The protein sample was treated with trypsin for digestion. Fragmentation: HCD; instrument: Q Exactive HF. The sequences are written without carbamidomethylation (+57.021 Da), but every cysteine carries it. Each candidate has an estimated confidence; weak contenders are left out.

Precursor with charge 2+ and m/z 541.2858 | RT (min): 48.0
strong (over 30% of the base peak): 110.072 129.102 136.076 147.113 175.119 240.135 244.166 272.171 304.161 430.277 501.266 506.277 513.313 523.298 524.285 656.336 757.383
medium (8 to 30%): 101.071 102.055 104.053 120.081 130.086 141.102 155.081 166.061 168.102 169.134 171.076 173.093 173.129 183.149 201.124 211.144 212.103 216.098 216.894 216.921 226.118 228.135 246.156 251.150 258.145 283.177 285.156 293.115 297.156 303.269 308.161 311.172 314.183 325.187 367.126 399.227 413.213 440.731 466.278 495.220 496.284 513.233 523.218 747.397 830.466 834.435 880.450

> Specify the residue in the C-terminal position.
Residue: arginine (R).

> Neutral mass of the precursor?
The m/z less the proton mass (1.00728), all multiplied by 2, is 1080.557 Da.

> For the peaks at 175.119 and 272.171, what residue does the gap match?
The separation is 97.052, consistent with proline (P) at residue mass 97.053.

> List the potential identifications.
NPLTPASEPR
Probability: 0.99

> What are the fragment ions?
102.055,Imm-E
175.119,y1
212.103,b2
272.171,y2
308.161,b3-NH3
325.187,b3
656.336,y6
757.383,y7

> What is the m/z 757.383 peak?
m/z 757.383 is y7: the last 7 residues (TPASEPR), charge 1+.

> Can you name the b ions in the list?
b2 and b3.